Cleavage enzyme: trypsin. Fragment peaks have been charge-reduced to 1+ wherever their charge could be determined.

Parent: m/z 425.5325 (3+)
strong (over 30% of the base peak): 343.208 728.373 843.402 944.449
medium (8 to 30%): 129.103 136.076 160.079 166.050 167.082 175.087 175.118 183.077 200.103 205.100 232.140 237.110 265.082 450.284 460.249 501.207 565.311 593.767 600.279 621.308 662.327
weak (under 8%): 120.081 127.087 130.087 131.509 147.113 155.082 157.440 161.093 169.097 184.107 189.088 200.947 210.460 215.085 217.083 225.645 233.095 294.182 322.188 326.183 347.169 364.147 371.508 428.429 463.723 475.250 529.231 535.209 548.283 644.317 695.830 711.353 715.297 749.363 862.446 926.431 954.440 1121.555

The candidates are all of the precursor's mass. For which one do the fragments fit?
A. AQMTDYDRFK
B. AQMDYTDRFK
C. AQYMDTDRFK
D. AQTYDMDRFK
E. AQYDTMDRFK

A, sequence AQMTDYDRFK. Ion types: b and y; matched: 9 for A, 7 for B, 6 for C, 6 for D and 6 for E.

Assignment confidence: secure
Peak annotations: immonium F 120.08; y1-H2O 129.10; y1-NH3 130.09; immonium Y 136.08; y1 147.11; b2-NH3 183.08; int(TD-CO) 189.09; b2 200.10; int(MT-CO) 205.10; int(MT-H2O) 215.09; int(TD) 217.08; y3^2 225.65; int(MT) 233.10; y2 294.18; y3 450.28; y7-H2O^2 463.72; y4-NH3 548.28; y4 565.31; y9-NH3^2 593.77; y5-NH3 711.35; y5 728.37; y6 843.40; y7-H2O 926.43; y7 944.45